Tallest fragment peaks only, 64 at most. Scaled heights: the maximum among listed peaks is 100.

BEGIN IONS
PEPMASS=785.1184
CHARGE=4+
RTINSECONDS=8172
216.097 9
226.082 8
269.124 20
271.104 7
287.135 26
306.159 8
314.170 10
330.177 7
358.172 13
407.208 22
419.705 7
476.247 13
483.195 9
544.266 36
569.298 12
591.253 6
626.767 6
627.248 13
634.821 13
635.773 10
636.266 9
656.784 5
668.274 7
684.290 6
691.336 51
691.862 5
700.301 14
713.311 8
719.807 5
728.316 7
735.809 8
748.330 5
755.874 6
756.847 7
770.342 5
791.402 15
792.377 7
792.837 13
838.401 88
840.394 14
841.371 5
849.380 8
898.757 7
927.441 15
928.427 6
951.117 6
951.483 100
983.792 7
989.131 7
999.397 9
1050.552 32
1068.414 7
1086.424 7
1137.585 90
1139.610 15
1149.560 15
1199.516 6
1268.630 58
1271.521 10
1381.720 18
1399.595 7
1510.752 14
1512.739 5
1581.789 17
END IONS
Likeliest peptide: ATNASNSGHPTSC[Carbamidomethyl]ASIAELMSVLFFHTMR
Assignment confidence: confident, 99%
Alternatives: none in contention
Molecular formula: C133H209N39O43S3
Precursor error: -2.7 ppm
Backbone bonds with an ion: 16 of 28
Taxon: Nematostella vectensis
Measured neutral mass: 3136.444 Da
Peaks accounted for: y2 = 306.159 | y3 = 407.208 | y4 = 544.266 | y5 = 691.336 | y6 = 838.401 | y6^2+ = 419.705 | y7 = 951.483 | y7^2+ = 476.247 | y8 = 1050.552 | y9 = 1137.585 | y9^2+ = 569.298 | y10 = 1268.630 | y10^2+ = 634.821 | y11 = 1381.720 | y12 = 1510.752 | y12^2+ = 755.874 | y13 = 1581.789 | y13^2+ = 791.402 | y20^2+ = 1149.560 | y25^3+ = 927.441 | y26^3+ = 951.117 | y27^3+ = 989.131 | b3 = 287.135 | b4 = 358.172 | b3-H2O = 269.124 | a4 = 330.177 | TN internal = 216.097 | IAE internal = 314.170

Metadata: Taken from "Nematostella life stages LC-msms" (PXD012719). Source organism: Nematostella vectensis. Proteins were subjected to digestion with trypsin. Measured on Q Exactive (HCD).